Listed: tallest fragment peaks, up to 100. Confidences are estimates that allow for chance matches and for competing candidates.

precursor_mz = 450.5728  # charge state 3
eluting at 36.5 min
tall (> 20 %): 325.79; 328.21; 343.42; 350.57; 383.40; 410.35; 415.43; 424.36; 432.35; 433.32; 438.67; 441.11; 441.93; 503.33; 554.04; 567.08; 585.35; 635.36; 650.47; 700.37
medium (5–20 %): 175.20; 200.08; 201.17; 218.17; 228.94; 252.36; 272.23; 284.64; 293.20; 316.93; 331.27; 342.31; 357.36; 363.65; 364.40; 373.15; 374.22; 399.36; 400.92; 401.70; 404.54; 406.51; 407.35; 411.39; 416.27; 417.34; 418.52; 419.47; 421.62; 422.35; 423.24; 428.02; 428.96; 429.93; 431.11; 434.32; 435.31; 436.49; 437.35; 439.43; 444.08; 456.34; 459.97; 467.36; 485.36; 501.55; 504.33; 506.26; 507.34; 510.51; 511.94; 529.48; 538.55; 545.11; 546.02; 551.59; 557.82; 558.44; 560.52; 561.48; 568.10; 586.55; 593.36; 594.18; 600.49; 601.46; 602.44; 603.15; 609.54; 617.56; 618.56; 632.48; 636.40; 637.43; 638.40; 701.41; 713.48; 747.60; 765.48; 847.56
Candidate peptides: {"KAQAGEDFATLAK": 0.99}
Mods: none
Molecular formula: C59H96N16O20
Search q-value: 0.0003
Neutral mass: 1348.697 Da
Assignments: y2 +AK at 218.17, y3 +L at 331.27, y4 +T at 432.35, y5 +A at 503.33, y6 +F at 650.47, y6^2+ at 325.79, y7 +D at 765.48, y7^2+ at 383.40, y10^2+ +AGE at 511.94, b3 +KAQ at 328.21, b4 +A at 399.36, b5 +G at 456.34, b6 +E at 585.35, b6^2+ at 293.20, b7 +D at 700.37, b8 +F at 847.56, b8^2+ at 424.36, b10^2+ +AT at 510.51, y2-NH3 at 201.17, y5-H2O at 485.36, b11^2+ or y11-H2O^2+ at 567.08, b12^2+ or y12-H2O^2+ at 602.44, y5 iso1 at 504.33, b6 iso1 at 586.55, b7 iso1 at 701.41

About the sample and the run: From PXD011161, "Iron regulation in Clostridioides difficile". Sample species: Clostridioides difficile 050-P50-2011. Experimental condition: material: cells (cytoplasmic proteome); genotype: wild type; treatment: low iron; dose: 0.2 µM iron; time: exponential growth phase; medium: Clostridium difficile minimal medium (CDMM). Protease for the digest: trypsin. Fragmentation was carried out by CID, with LTQ Orbitrap Elite as the instrument. Fragment tolerance: 0.5 m/z.